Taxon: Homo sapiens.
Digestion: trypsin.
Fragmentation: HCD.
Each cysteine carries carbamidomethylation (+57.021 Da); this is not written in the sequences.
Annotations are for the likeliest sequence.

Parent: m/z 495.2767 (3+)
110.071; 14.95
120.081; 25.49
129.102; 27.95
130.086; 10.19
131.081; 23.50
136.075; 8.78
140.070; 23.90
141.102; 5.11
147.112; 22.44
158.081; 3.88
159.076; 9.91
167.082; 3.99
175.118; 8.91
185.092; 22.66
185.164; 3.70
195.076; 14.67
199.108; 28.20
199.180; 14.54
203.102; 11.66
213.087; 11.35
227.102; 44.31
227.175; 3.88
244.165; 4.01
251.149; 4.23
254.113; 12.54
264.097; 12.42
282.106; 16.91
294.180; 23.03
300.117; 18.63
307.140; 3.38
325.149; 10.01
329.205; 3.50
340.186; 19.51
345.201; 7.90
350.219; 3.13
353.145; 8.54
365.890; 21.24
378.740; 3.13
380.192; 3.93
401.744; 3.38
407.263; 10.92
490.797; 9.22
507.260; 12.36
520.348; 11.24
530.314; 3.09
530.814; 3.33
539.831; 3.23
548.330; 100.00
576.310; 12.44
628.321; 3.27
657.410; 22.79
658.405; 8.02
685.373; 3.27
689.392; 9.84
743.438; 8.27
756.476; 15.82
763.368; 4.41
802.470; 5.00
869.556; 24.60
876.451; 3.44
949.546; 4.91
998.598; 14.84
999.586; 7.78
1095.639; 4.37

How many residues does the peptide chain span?
13 residues.

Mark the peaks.
110.071 -> H immonium | 120.081 -> F immonium | 129.102 -> y_1-H2O | 130.086 -> y_1-NH3 | 131.081 -> internal-SA-CO | 147.112 -> y_1 | 159.076 -> internal-SA | 199.108 -> internal-PE-CO | 199.180 -> internal-IL-CO | 203.102 -> a_2 | 213.087 -> b_2-H2O | 227.102 -> internal-PE | 227.175 -> internal-IL | 251.149 -> internal-HI | 294.180 -> y_2 | 300.117 -> b_3-H2O | 329.205 -> y_5²⁺ | 340.186 -> internal-PEL | 350.219 -> internal-LVH | 378.740 -> y_6²⁺ | 407.263 -> y_3 | 490.797 -> y_8-H2O²⁺ | 520.348 -> y_4 | 548.330 -> y_9²⁺ | 576.310 -> internal-PELVH | 657.410 -> y_5 | 689.392 -> internal-PELVHI | 756.476 -> y_6 | 869.556 -> y_7 | 998.598 -> y_8

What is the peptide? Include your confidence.
ETSAPELVHILFK
Probability: 0.99